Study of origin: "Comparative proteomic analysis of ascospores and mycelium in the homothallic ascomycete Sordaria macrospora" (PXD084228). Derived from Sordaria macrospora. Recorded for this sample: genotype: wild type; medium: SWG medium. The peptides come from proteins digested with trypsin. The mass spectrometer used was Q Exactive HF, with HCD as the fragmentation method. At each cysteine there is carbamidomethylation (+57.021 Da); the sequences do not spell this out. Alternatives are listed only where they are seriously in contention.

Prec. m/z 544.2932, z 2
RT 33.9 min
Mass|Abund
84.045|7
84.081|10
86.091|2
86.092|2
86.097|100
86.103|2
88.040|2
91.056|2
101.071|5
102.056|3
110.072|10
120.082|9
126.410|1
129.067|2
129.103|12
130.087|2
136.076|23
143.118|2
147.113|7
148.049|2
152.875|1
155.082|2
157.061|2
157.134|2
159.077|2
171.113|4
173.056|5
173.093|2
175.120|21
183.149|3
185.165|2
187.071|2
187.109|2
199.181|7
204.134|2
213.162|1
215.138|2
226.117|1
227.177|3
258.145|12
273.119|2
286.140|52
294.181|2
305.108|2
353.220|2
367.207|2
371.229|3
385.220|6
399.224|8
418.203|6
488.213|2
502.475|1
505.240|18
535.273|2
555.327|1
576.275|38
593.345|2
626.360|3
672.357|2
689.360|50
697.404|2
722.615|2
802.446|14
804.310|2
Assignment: DGLILASGADR
Chance of being right: 0.99
PTMs: none
Calculated monoisotopic mass: 1086.5669 Da
Share of listed intensity explained: 71%
Cleavages seen: 7 of 10
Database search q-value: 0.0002
From protein: CTLH domain-containing protein (SMACR_04484, A0A8S9A2Z3)
Location: 326-336
Species: Sordaria macrospora
Neutral mass: 1086.572 Da
Order not shown by the fragments: D1-G2, G8-D10
Labelled peaks: 175.120 -> y1 | 418.203 -> y4 | 505.240 -> y5 | 576.275 -> y6 | 689.360 -> y7 | 802.446 -> y8 | 173.056 -> b2 | 286.140 -> b3 | 399.224 -> b4 | 273.119 -> y2-NH3 | 488.213 -> y5-NH3 | 88.040 -> a1 | 258.145 -> a3 | 371.229 -> a4 | 101.071 -> int(GA-CO) | 129.067 -> int(GA) | 143.118 -> int(GL-CO) | 159.077 -> int(AS) | 171.113 -> int(GL) | 187.071 -> int(AD) | 199.181 -> int(LI-CO) | 227.177 -> int(LI) | 86.097 -> L/I immonium